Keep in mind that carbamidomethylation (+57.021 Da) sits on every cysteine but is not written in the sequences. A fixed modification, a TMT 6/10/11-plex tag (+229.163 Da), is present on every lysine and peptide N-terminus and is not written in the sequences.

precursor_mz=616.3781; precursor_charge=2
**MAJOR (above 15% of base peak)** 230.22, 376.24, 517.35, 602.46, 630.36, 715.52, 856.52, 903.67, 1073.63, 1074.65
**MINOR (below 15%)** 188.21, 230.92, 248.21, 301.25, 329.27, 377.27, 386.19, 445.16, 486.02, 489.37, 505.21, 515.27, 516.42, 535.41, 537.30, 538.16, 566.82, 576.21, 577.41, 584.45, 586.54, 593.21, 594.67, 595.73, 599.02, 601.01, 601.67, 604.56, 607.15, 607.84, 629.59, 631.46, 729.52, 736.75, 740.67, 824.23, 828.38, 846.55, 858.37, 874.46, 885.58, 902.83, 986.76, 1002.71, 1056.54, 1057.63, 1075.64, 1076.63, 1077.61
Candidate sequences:
- VGMLPEK - 99%
Chemical formula: C50[13C]8H100N10[15N]2O14S; Calculated mass: 1230.7412 Da; Precursor mass error: +0.4 ppm; Backbone bonds with an ion: 6 of 6; Neutral mass: 1230.742 Da; Specificity: one end was not made by the enzyme; Order taken from the database: none
Ion assignments:
301.25	a1
329.27	b1
376.24	y1
377.27	y1 isotope
386.19	b2
489.37	a3
505.21	y2
517.35	b3
584.45	y3-H2O
602.46	y3
630.36	b4
631.46	b4 isotope
715.52	y4
846.55	y5
856.52	b6
903.67	y6

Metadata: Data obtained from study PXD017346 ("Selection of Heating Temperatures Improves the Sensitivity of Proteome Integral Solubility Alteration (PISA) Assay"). In terms of species, the sample is from Homo sapiens. Experimental condition: material: cell line lysate. The proteins had been digested by trypsin. Fragmentation by CID; spectra measured on Orbitrap Fusion. Fragments were measured at unit resolution, so match them within 0.5 m/z.